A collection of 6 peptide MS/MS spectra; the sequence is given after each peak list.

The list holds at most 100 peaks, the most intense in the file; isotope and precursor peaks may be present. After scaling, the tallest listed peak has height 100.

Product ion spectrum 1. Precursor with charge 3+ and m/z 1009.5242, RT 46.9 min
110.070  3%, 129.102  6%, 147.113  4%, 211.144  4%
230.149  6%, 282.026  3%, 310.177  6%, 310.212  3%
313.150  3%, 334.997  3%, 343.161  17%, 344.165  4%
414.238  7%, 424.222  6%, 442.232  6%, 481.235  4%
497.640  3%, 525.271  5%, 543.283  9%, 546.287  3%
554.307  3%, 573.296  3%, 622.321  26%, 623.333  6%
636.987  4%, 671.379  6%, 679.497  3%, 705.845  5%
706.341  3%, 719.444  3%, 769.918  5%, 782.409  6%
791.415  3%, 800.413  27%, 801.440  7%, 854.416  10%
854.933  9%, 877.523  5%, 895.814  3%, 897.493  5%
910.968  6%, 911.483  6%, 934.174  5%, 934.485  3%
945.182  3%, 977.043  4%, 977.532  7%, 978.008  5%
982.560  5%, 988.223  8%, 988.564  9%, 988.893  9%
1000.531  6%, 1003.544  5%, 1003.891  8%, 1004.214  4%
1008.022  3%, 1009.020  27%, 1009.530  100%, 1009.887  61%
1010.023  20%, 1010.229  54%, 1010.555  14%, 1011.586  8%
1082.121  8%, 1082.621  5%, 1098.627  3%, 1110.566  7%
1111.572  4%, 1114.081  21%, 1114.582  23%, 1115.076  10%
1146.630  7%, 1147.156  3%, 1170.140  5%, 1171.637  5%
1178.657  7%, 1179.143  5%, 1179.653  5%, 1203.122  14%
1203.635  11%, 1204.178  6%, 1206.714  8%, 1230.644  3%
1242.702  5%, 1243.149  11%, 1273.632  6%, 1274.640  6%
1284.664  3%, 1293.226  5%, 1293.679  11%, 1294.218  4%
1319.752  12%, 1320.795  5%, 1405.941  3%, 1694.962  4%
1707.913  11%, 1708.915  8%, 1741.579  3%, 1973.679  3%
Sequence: AGVDVTKEPIPVLPTVHYNM(+15.99)GGIPTNYK (highly likely)
Calculated mass: 3025.5583 Da
Taxon: Homo sapiens
Neutral mass: 3025.551 Da
Interpreted peaks:
147.113	y1
310.177	y2
424.222	y3
525.271	y4
622.321	y5
854.416	y15++
910.968	y16++
1114.081	y20++
343.161	b4
442.232	b5
543.283	b6
671.379	b7
800.413	b8
554.307	b11++
1319.752	b13
1203.122	b23++
129.102	y1-H2O
1284.664	y23-NH3++
782.409	b8-H2O
1243.149	b24-NH3++
1293.679	b25-NH3++
414.238	a5
1003.544	precursor-H2O+++
1009.530	precursor+++
310.212	internal-IPV
313.150	internal-PTN
110.070	immonium H
344.165	b4 iso1
1114.582	y20++ iso1
1115.076	y20++ iso2

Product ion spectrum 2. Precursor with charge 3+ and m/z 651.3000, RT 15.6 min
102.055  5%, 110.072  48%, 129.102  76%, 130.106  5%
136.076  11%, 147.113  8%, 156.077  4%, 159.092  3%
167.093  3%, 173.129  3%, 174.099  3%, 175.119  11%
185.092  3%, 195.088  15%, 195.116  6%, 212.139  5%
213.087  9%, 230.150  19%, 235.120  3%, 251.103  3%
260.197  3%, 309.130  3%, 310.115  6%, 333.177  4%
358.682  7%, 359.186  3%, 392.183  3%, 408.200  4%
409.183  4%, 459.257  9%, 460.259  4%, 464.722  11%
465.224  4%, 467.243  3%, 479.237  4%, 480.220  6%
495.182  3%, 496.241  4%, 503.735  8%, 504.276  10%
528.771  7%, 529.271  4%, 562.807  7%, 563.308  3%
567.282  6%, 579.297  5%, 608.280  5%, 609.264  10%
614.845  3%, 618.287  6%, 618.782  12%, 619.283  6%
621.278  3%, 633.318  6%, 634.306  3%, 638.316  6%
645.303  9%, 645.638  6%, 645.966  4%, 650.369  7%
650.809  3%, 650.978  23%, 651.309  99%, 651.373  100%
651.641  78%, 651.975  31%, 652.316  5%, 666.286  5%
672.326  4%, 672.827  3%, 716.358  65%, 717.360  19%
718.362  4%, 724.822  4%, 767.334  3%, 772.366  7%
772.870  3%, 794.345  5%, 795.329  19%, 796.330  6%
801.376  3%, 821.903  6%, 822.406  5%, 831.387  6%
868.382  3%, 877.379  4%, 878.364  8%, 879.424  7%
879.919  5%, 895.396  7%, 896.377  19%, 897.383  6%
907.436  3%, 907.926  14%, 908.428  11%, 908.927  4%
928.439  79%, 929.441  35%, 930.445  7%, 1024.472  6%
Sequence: HGN(+0.98)VAEGETKPDPDVTER (highly likely)
Calculated mass: 1950.8919 Da
Taxon: Homo sapiens
Neutral mass: 1950.878 Da
Interpreted peaks:
175.119	y1
504.276	y4
716.358	y6
358.682	y6++
831.387	y7
928.439	y8
464.722	y8++
528.771	y9++
579.297	y10++
672.326	y12++
772.366	y14++
821.903	y15++
907.926	y17++
195.088	b2
310.115	b3
409.183	b4
480.220	b5
609.264	b6
666.286	b7
795.329	b8
896.377	b9
1024.472	b10
618.782	b12++
724.822	b14++
878.364	b9-H2O
503.735	b10-H2O++
167.093	a2
767.334	a8
868.382	a9
645.303	precursor-H2O+++
651.309	precursor+++
185.092	internal-PD-CO
212.139	internal-TK-H2O
213.087	internal-PD
230.150	internal-TK
102.055	immonium E
110.072	immonium H
359.186	y6++ iso1
465.224	y8++ iso1
529.271	y9++ iso1
619.283	b12++ iso1
645.638	precursor-H2O+++ iso1
651.641	precursor+++ iso1
651.975	precursor+++ iso2
672.827	y12++ iso1
717.360	y6 iso1
718.362	y6 iso2
772.870	y14++ iso1
796.330	b8 iso1
822.406	y15++ iso1
897.383	b9 iso1
908.428	y17++ iso1
908.927	y17++ iso2
929.441	y8 iso1
930.445	y8 iso2

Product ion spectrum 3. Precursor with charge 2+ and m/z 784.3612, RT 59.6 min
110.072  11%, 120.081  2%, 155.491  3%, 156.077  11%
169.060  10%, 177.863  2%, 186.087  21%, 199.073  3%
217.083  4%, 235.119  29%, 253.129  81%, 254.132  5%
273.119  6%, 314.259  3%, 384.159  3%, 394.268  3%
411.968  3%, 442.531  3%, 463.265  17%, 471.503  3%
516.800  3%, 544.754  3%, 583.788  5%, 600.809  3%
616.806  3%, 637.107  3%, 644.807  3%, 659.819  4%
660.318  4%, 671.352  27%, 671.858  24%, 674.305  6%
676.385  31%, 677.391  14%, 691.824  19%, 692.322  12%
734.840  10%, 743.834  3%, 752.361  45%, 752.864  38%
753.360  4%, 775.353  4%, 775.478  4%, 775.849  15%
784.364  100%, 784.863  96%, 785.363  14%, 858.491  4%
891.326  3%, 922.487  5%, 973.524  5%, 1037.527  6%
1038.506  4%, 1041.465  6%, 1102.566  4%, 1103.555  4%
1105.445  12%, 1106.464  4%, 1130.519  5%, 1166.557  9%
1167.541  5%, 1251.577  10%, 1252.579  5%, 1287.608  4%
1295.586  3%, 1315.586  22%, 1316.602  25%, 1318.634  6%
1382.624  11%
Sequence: GQSEEDM(+15.99)VGRPLPH (almost certain)
Calculated mass: 1566.7097 Da
Taxon: Homo sapiens
Neutral mass: 1566.708 Da
Interpreted peaks:
156.077	y1
253.129	y2
463.265	y4
676.385	y6
922.487	y8
1037.527	y9
1166.557	y10
583.788	y10++
1295.586	y11
1382.624	y12
691.824	y12++
186.087	b2
273.119	b3
1105.445	b10
1315.586	b12
235.119	y2-H2O
858.491	y8-CH4SO
973.524	y9-CH4SO
1102.566	y10-CH4SO
1318.634	y12-CH4SO
659.819	y12-CH4SO++
169.060	b2-NH3
384.159	b4-H2O
752.361	precursor-CH4SO++
775.353	precursor-H2O++
775.849	precursor-NH3++
784.364	precursor++
199.073	internal-SE-H2O
217.083	internal-SE
110.072	immonium H
254.132	y2 iso1
660.318	y12-CH4SO++ iso1
677.391	y6 iso1
692.322	y12++ iso1
752.864	precursor-CH4SO++ iso1
753.360	precursor-CH4SO++ iso2
784.863	precursor++ iso1
785.363	precursor++ iso2

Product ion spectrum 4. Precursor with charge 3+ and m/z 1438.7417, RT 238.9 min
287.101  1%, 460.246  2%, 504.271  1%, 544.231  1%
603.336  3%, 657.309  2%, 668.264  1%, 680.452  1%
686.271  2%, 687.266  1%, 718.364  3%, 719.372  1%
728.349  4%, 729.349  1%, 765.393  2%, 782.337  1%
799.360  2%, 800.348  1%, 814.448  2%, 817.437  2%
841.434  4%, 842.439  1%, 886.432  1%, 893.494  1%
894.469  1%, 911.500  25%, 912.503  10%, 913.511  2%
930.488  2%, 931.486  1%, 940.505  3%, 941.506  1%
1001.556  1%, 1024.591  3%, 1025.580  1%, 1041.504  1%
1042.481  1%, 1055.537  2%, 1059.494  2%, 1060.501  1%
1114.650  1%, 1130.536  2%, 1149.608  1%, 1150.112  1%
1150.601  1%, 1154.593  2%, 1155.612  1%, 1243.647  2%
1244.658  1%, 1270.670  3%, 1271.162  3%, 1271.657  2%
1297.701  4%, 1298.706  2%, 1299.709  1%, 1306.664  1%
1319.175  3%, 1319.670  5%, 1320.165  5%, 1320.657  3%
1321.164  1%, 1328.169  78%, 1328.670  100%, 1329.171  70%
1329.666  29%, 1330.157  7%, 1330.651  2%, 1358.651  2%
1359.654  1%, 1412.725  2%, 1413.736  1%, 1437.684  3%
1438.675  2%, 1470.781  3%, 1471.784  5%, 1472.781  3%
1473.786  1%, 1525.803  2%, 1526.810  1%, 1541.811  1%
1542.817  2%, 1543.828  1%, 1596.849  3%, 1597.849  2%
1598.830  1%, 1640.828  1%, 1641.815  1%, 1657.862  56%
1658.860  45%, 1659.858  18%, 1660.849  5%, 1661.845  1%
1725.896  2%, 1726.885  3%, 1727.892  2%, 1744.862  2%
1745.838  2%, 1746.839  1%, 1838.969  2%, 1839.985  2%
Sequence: NMPWFKGWKVTRKDGNASGTTLLEALDC(+57.02)ILPPTRPTDK (highly likely)
Calculated mass: 4313.2089 Da
Neutral mass: 4313.203 Da
Interpreted peaks:
460.246	y4
814.448	y7
911.500	y8
1024.591	y9
1297.701	y11
1412.725	y12
1525.803	y13
1596.849	y14
1725.896	y15
1838.969	y16
1149.608	y21++
1270.670	y24++
1328.169	y25++
893.494	y8-H2O
894.469	y8-NH3
1319.175	y25-H2O++
287.101	internal-DGN
912.503	y8 iso1
913.511	y8 iso2
1150.112	y21++ iso1
1271.162	y24++ iso1
1271.657	y24++ iso2
1298.706	y11 iso1
1299.709	y11 iso2
1319.670	y25-H2O++ iso1
1320.165	y25-H2O++ iso2
1320.657	y25-H2O++ iso3
1328.670	y25++ iso1
1329.171	y25++ iso2
1329.666	y25++ iso3
1413.736	y12 iso1
1526.810	y13 iso1
1597.849	y14 iso1
1726.885	y15 iso1
1727.892	y15 iso2
1839.985	y16 iso1

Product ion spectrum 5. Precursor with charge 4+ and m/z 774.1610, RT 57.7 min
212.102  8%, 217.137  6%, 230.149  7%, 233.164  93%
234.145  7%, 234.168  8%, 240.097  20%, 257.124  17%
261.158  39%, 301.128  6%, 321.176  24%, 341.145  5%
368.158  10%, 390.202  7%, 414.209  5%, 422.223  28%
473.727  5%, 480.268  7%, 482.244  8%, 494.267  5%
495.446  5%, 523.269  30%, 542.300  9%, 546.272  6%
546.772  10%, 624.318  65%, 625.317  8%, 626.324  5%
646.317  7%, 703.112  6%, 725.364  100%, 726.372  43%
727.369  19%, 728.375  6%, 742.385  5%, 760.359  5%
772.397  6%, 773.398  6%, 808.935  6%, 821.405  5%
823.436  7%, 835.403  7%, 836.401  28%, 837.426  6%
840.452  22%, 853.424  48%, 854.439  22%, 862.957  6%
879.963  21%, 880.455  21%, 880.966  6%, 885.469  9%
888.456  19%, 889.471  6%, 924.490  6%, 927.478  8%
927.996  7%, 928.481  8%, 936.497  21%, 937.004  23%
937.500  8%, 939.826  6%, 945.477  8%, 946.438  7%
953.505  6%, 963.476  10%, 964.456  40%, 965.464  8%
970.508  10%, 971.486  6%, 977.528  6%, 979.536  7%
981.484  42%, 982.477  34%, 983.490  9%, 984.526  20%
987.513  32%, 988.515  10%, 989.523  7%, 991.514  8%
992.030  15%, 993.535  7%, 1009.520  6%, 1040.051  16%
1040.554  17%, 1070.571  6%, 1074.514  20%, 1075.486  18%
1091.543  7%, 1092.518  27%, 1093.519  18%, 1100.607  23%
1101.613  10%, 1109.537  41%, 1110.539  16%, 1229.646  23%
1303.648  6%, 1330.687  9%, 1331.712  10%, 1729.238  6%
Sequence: FLEQQNKVLETKWNLLQQQTTTTSSK (almost certain)
Calculated mass: 3092.6142 Da
Taxon: Homo sapiens
Neutral mass: 3092.615 Da
Interpreted peaks:
234.145	y2
321.176	y3
422.223	y4
523.269	y5
624.318	y6
725.364	y7
853.424	y8
981.484	y9
1109.537	y10
261.158	b2
390.202	b3
646.317	b5
760.359	b6
888.456	b7
987.513	b8
494.267	b8++
1100.607	b9
1229.646	b10
1330.687	b11
879.963	b14++
936.497	b15++
835.403	y8-H2O
836.401	y8-NH3
963.476	y9-H2O
964.456	y9-NH3
482.244	y9-H2O++
1092.518	y10-NH3
546.272	y10-H2O++
970.508	b8-NH3
542.300	b9-NH3++
927.996	b15-NH3++
984.526	b16-NH3++
233.164	a2
230.149	internal-TK
257.124	internal-QQ
301.128	internal-WN
414.209	internal-WNL
234.168	a2 iso1
625.317	y6 iso1
626.324	y6 iso2
726.372	y7 iso1
727.369	y7 iso2
728.375	y7 iso3
937.004	b15++ iso1
937.500	b15++ iso2
965.464	y9-NH3 iso1
988.515	b8 iso1
989.523	b8 iso2
1093.519	y10-NH3 iso1
1101.613	b9 iso1
1110.539	y10 iso1

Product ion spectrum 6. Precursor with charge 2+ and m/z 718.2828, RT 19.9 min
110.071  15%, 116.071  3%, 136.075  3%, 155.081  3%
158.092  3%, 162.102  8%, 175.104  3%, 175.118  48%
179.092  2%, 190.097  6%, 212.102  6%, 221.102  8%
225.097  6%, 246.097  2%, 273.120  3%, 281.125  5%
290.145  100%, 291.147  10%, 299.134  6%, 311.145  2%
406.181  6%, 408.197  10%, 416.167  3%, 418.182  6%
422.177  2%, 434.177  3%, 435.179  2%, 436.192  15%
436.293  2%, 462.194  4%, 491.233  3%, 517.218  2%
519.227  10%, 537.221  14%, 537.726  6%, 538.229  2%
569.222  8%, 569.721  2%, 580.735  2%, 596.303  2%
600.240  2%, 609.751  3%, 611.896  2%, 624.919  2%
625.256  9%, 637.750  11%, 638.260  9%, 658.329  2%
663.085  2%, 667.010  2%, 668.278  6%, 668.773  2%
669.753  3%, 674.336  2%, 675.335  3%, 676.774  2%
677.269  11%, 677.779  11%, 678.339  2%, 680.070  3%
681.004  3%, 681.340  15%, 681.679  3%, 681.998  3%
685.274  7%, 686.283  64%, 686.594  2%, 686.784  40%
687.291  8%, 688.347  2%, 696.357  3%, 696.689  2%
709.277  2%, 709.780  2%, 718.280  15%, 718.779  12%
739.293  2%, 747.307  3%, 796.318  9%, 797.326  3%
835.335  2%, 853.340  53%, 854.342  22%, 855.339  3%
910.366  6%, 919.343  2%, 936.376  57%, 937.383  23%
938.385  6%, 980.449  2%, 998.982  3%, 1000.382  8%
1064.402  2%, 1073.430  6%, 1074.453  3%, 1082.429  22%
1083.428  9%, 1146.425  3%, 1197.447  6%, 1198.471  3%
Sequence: PGGSHM(+15.99)GGNYGDDR (almost certain)
Calculated mass: 1434.5582 Da
Taxon: Homo sapiens
Neutral mass: 1434.551 Da
Interpreted peaks:
175.118	y1
290.145	y2
462.194	y4
625.256	y5
739.293	y6
796.318	y7
853.340	y8
1000.382	y9
569.222	y10++
669.753	y13++
155.081	b2
212.102	b3
299.134	b4
436.192	b5
1146.425	b12
158.092	y1-NH3
273.120	y2-NH3
835.335	y8-H2O
936.376	y9-CH4SO
1073.430	y10-CH4SO
537.221	y10-CH4SO++
281.125	b4-H2O
418.182	b5-H2O
519.227	b6-CH4SO
1082.429	b12-CH4SO
1197.447	b13-CH4SO
408.197	a5
686.283	precursor-CH4SO++
709.277	precursor-H2O++
718.280	precursor++
225.097	internal-SH
110.071	immonium H
136.075	immonium Y
291.147	y2 iso1
537.726	y10-CH4SO++ iso1
538.229	y10-CH4SO++ iso2
569.721	y10++ iso1
686.784	precursor-CH4SO++ iso1
687.291	precursor-CH4SO++ iso2
709.780	precursor-H2O++ iso1
718.779	precursor++ iso1
797.326	y7 iso1
854.342	y8 iso1
855.339	y8 iso2
937.383	y9-CH4SO iso1
938.385	y9-CH4SO iso2
1083.428	b12-CH4SO iso1

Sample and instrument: Source organism: Homo sapiens. MS/MS fragmentation: HCD.